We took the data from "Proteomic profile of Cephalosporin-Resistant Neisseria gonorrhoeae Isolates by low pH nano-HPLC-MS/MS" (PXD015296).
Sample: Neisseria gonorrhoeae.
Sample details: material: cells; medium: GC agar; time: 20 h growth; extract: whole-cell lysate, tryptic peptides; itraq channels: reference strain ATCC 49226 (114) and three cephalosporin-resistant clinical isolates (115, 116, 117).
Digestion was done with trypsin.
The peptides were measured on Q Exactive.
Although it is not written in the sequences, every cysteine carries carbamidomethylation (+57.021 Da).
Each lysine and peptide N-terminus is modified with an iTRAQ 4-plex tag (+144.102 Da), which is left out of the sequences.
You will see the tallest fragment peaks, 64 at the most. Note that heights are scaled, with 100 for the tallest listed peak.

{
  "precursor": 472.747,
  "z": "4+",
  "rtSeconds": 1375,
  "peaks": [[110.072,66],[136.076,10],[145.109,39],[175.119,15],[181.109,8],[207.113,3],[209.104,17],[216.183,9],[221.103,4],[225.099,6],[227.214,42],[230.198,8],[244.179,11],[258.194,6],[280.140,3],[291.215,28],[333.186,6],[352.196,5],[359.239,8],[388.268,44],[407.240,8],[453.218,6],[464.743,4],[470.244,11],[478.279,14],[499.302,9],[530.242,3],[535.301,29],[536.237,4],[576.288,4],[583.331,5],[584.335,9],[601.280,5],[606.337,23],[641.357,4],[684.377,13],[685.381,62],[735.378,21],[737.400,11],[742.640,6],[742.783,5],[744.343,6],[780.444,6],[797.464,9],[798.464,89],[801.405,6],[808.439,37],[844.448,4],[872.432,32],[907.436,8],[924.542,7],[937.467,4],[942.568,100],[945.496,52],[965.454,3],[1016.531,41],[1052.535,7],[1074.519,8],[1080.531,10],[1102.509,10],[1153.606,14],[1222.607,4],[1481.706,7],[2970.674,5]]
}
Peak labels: none
Top candidate: no confident match